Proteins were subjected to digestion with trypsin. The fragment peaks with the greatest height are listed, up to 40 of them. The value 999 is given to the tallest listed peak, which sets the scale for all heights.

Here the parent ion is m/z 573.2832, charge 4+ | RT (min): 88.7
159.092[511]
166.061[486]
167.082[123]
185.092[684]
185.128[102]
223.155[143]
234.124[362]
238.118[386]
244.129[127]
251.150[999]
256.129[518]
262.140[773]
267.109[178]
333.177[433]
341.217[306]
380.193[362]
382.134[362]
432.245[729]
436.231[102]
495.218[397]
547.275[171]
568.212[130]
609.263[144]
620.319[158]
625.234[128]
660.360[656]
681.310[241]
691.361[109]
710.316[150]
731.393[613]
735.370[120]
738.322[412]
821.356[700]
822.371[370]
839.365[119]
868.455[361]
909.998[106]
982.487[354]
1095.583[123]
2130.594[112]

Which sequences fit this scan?
IHEDWGTTPSAINHALDVADK
P(correct): 0.99

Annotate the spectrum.
- imm W, 159.092
- internal-PS-H2O, 167.082
- internal-PS, 185.092
- internal-AI, 185.128
- a2, 223.155
- internal-PSA-H2O, 238.118
- y2-H2O, 244.129
- b2, 251.150
- internal-PSA, 256.129
- y2, 262.140
- internal-HE, 267.109
- y3, 333.177
- b3, 380.193
- internal-HED, 382.134
- y4, 432.245
- internal-AINH, 436.231
- b4, 495.218
- y5, 547.275
- internal-HEDW, 568.212
- internal-PSAINH, 620.319
- y6, 660.360
- b5, 681.310
- y7, 731.393
- b6, 738.322
- b7-H2O, 821.356
- b7, 839.365
- y8, 868.455
- y9, 982.487
- y10, 1095.583